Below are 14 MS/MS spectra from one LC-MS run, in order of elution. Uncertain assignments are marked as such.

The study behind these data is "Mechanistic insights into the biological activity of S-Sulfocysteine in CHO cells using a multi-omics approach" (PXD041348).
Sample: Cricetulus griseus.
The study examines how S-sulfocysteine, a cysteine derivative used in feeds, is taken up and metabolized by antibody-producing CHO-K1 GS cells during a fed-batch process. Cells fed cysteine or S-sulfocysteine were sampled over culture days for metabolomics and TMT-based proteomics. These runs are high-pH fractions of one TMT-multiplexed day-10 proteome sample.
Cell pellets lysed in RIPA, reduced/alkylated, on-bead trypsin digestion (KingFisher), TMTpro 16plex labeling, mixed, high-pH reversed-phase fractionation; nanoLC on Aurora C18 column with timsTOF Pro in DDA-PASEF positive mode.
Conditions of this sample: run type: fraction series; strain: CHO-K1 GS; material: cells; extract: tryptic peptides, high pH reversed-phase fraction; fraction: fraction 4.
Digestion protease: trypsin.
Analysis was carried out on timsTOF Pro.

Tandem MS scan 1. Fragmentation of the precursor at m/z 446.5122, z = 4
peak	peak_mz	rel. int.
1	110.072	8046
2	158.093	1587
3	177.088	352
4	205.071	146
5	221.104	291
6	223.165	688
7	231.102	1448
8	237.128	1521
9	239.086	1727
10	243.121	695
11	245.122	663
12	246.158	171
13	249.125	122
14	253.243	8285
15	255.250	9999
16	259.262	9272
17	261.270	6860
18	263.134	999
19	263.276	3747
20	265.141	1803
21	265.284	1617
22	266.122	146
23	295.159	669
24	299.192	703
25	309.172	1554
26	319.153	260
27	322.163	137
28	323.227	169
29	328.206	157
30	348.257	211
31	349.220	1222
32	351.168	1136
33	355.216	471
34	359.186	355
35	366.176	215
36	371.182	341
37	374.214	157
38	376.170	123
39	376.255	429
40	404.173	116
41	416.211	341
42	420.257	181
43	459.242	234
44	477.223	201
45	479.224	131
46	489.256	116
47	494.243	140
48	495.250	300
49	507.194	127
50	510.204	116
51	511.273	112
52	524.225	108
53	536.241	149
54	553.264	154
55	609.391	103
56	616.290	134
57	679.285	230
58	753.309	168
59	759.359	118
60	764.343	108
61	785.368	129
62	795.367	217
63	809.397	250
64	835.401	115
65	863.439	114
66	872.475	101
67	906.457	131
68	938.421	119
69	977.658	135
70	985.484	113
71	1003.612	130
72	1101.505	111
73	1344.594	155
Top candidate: none found

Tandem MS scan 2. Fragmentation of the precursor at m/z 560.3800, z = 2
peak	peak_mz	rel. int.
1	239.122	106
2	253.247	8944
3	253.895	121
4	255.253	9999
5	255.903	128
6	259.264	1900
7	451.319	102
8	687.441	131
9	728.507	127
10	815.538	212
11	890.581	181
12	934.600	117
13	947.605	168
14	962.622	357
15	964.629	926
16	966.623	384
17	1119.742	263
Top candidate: no peptide assigned

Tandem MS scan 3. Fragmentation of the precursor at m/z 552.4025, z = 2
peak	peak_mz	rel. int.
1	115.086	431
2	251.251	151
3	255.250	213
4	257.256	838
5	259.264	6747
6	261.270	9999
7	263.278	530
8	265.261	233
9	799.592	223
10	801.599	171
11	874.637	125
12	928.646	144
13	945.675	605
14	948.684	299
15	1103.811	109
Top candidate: unidentified

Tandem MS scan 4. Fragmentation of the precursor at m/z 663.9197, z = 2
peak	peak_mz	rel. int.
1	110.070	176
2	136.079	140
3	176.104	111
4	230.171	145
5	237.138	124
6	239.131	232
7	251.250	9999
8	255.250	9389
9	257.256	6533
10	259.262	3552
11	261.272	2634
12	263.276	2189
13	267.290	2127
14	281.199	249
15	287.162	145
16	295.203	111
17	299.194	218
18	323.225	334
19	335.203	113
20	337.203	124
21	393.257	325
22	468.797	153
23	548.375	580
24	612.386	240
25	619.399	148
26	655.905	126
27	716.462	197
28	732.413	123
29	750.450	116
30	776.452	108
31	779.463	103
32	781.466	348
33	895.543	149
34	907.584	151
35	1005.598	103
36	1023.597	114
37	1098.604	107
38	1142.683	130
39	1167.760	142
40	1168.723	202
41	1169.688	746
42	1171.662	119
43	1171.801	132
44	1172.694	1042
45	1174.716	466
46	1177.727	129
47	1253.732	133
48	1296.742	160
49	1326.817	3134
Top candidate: none found

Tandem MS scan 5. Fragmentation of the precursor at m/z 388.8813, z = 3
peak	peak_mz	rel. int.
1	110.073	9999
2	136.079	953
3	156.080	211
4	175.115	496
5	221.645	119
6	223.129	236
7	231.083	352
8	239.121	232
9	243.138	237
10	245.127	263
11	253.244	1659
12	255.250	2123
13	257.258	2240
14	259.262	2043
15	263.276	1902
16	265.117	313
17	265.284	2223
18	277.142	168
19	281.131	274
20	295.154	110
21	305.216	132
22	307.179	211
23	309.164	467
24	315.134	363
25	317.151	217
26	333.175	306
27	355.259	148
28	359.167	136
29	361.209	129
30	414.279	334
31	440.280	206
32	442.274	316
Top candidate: unknown

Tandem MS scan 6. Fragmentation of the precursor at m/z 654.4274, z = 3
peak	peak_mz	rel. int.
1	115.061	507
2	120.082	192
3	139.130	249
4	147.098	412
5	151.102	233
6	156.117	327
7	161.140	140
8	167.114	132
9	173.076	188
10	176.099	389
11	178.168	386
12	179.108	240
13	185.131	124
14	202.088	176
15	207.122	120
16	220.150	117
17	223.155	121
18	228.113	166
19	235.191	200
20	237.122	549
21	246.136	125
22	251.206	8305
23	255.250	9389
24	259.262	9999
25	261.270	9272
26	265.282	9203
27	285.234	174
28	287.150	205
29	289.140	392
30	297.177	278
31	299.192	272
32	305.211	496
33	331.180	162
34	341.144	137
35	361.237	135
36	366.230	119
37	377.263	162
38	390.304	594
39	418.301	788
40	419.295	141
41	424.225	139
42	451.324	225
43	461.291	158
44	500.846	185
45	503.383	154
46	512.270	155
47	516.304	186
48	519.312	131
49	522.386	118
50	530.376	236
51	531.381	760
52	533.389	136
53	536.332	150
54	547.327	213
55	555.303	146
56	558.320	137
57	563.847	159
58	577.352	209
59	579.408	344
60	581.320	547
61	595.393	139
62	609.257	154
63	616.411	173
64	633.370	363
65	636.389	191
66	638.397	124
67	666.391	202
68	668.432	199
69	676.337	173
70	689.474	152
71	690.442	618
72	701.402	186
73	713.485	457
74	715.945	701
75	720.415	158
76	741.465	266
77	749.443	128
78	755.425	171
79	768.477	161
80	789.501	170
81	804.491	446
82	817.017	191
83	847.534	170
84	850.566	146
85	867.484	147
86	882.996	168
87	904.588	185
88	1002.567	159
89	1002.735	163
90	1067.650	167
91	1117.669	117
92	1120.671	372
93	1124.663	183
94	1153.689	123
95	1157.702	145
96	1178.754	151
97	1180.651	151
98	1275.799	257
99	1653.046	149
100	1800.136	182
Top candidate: [TMTpro]-LLPPK[TMTpro]NPAAK[TMTpro] (confidence 0.40)
Annotated peaks: 390.30: a1, 418.30: b1, 451.32: y1, 503.38: a2, 531.38: b2, 579.41: b5 2+, 690.44: y4, 715.95: y8 2+, 804.49: y5

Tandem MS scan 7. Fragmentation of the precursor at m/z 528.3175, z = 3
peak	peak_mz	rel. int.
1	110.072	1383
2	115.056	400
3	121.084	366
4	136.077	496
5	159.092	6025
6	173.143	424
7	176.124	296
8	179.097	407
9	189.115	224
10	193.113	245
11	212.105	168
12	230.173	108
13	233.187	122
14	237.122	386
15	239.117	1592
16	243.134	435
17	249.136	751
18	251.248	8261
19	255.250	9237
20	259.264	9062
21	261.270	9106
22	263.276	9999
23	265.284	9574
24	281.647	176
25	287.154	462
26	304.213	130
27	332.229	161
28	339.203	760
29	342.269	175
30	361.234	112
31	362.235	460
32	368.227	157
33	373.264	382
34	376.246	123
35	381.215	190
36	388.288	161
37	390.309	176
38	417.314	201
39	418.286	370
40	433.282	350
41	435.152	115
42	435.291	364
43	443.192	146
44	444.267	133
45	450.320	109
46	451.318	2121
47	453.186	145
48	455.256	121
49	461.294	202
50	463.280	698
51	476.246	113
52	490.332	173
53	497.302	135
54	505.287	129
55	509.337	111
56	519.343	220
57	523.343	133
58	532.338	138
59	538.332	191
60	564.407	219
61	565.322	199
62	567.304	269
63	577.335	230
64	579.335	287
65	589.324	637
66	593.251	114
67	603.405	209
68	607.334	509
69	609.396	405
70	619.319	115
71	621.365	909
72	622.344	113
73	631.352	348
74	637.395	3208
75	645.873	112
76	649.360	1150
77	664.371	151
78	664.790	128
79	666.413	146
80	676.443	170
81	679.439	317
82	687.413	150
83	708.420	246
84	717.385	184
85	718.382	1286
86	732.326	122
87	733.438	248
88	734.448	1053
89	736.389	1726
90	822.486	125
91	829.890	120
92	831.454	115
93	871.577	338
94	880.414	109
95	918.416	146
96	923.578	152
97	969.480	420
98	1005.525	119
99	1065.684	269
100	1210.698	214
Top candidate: [TMTpro]-GTWSIPWK[TMTpro] (confidence 0.85)
Formula: C64[13C]14H117N13[15N]4O17
Precursor error: +9.0 ppm
Share of listed intensity explained: 20%
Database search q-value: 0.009
Annotated peaks: 159.09: W immonium, 362.24: b1, 435.29: a2, 451.32: y1, 463.28: b2, 621.37: a3, 631.35: b3-H2O, 637.40: y2, 649.36: b3, 718.38: b4-H2O, 734.45: y3, 736.39: b4

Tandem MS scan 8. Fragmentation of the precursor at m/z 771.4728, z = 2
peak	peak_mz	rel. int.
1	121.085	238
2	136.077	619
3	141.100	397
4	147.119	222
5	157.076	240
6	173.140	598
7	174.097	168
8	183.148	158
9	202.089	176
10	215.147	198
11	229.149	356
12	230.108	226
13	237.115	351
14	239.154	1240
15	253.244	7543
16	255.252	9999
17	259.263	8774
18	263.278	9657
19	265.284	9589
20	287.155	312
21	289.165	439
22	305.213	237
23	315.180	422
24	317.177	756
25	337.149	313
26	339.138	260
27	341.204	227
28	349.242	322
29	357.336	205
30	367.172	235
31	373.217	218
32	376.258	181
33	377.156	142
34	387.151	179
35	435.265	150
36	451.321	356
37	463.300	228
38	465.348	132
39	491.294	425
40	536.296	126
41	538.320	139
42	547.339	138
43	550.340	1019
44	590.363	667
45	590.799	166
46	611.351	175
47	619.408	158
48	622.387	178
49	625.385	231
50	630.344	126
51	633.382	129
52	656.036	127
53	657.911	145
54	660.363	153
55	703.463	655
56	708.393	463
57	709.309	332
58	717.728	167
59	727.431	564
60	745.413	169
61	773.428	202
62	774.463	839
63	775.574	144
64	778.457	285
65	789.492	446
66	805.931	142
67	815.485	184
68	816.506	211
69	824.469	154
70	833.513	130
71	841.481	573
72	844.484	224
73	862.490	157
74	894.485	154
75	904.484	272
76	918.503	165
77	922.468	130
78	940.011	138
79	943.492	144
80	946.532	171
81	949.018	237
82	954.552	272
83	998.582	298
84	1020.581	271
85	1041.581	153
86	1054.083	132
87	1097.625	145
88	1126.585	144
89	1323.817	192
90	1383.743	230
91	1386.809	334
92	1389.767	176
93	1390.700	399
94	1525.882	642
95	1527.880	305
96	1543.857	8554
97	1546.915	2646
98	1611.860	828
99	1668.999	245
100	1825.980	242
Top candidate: no peptide assigned

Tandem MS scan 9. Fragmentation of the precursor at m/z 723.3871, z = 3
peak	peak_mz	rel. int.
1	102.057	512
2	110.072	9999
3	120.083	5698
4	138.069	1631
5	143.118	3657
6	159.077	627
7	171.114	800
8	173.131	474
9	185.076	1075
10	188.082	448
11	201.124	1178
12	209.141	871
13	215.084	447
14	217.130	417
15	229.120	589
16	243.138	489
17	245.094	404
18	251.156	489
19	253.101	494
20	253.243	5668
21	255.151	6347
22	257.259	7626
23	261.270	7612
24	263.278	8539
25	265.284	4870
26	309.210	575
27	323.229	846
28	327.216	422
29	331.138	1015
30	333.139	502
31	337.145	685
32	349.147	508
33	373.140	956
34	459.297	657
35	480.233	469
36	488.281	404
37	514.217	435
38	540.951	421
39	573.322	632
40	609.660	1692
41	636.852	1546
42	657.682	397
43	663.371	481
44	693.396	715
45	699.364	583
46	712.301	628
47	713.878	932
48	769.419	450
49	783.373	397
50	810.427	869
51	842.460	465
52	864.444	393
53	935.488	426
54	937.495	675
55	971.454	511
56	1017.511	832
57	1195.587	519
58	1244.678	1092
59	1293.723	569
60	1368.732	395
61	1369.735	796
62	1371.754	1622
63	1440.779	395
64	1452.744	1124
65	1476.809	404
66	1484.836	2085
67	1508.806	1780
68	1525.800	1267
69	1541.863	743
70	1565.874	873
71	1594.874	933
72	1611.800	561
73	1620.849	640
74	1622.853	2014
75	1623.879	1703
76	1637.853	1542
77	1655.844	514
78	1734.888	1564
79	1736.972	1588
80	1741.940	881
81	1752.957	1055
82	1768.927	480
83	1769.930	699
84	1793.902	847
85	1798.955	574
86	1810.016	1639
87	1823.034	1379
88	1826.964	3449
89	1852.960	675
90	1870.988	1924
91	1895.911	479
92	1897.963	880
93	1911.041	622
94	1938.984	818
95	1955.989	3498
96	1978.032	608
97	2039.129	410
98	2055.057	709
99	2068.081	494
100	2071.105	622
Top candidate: no confident match

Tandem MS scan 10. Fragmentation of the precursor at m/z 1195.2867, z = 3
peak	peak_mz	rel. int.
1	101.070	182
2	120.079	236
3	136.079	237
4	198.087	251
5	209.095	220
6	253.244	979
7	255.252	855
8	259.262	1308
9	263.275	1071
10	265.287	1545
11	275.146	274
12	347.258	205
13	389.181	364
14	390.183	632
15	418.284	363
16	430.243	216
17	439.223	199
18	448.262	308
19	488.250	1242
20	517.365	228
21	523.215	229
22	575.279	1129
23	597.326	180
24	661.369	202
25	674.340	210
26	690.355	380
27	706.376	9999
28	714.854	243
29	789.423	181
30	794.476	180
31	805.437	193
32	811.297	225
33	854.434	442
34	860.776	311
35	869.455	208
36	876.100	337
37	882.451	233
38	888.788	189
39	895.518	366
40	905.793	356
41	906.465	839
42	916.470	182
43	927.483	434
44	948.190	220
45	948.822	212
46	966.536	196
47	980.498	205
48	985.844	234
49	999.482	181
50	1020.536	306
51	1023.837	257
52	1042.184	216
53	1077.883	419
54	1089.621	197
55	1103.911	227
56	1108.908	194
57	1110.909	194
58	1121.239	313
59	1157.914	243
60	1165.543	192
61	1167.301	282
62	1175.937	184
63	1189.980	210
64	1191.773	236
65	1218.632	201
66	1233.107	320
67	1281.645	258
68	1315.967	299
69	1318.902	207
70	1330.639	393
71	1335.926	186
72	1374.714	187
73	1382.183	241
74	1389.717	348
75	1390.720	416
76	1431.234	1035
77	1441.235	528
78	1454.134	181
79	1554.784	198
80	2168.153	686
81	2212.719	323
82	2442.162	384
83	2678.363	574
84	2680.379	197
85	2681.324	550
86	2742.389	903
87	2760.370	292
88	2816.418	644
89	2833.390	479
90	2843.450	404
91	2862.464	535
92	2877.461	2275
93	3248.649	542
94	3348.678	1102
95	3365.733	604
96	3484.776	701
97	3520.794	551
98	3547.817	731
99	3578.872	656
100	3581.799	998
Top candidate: none found

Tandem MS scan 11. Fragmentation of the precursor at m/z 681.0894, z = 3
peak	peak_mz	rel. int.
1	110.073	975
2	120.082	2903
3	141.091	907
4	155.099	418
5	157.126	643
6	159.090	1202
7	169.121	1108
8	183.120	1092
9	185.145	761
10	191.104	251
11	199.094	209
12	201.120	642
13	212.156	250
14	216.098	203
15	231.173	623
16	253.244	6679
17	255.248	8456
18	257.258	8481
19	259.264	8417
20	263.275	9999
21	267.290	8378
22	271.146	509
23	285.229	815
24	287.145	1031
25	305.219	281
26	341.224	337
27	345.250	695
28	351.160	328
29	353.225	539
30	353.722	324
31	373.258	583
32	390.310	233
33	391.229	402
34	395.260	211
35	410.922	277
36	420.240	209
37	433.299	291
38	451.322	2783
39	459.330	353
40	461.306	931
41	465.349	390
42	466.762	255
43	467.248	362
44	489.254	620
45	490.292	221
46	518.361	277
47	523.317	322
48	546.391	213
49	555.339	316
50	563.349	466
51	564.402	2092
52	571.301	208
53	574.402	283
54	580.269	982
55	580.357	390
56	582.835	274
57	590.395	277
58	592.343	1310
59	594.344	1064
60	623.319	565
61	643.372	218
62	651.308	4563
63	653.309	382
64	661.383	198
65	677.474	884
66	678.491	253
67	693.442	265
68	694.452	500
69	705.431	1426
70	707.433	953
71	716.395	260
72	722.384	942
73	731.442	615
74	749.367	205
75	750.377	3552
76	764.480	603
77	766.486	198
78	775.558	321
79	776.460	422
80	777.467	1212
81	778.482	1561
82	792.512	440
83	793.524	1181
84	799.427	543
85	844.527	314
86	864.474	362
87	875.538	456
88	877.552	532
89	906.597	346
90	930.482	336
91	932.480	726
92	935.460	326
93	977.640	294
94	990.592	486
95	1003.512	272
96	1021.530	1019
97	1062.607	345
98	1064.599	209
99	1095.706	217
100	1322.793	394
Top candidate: not identified

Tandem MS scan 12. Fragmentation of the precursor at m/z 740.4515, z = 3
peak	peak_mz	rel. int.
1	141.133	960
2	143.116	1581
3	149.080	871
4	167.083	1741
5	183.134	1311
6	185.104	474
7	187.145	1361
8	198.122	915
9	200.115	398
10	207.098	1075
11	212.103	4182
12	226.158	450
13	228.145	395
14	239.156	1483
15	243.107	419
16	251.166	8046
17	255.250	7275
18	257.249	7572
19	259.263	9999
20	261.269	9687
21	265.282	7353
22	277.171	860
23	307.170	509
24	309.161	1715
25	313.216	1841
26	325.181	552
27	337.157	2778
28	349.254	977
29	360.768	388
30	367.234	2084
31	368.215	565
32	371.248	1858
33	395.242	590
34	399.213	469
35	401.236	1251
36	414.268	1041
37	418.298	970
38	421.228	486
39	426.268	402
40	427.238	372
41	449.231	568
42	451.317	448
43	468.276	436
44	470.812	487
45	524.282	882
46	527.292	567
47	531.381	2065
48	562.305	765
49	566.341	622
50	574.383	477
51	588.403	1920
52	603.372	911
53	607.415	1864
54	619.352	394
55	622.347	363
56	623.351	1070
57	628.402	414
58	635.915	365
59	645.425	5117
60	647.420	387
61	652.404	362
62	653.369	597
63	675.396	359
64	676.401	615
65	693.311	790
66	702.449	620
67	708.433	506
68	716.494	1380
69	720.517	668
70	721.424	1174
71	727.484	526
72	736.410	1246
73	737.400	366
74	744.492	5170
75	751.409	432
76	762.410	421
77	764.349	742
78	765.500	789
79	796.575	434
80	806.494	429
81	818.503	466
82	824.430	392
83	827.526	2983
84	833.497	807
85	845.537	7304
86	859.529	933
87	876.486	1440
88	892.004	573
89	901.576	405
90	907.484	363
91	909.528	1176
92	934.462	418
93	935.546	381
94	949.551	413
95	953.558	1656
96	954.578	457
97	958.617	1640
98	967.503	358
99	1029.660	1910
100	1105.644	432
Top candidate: no confident match

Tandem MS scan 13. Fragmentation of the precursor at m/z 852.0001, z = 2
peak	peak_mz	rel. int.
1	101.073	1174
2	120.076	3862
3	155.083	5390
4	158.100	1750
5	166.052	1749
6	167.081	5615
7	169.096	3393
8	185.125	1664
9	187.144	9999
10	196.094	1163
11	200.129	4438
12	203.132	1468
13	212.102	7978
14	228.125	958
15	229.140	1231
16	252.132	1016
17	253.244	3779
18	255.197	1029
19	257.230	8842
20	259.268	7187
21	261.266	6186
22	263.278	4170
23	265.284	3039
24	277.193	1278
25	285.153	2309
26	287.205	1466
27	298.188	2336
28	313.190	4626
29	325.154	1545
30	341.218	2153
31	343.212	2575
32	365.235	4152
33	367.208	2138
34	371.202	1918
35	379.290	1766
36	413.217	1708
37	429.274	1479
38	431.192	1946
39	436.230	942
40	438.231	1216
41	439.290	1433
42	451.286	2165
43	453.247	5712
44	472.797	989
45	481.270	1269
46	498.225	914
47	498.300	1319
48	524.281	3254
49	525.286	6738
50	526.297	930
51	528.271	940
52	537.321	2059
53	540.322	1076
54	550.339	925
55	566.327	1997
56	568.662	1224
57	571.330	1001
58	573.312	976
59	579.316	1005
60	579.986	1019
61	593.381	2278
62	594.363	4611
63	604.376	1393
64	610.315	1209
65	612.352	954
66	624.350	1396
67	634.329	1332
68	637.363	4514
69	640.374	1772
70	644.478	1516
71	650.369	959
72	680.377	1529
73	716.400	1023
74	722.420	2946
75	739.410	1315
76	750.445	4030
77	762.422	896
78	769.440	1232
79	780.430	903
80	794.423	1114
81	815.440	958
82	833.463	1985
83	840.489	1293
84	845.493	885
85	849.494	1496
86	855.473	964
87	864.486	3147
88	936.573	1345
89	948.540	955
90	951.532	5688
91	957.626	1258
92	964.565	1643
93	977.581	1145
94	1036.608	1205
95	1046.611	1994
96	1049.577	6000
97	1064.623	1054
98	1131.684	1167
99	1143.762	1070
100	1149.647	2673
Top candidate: not identified

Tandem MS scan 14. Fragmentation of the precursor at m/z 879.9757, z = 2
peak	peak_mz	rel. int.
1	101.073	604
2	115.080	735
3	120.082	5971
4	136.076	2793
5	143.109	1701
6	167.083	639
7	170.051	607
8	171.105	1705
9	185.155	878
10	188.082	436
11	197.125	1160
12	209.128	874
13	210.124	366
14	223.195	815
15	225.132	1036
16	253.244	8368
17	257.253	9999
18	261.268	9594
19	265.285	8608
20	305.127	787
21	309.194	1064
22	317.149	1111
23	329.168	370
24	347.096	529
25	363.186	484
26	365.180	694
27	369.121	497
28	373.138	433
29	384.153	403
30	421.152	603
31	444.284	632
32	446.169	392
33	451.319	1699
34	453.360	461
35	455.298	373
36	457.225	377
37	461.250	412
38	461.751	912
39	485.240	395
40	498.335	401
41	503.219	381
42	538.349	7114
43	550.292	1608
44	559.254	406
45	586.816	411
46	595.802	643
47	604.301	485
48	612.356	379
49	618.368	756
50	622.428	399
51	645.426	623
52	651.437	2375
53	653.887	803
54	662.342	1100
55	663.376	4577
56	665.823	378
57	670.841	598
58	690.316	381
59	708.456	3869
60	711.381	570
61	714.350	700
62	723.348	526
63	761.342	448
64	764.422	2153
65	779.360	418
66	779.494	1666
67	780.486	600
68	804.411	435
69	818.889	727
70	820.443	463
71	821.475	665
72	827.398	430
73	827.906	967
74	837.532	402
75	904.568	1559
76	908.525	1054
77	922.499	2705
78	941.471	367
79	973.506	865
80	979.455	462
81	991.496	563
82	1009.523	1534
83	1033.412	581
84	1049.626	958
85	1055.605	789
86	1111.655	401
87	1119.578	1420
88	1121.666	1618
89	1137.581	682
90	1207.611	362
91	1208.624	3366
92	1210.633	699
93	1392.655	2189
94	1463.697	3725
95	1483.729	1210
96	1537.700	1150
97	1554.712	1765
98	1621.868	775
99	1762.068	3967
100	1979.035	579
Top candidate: unknown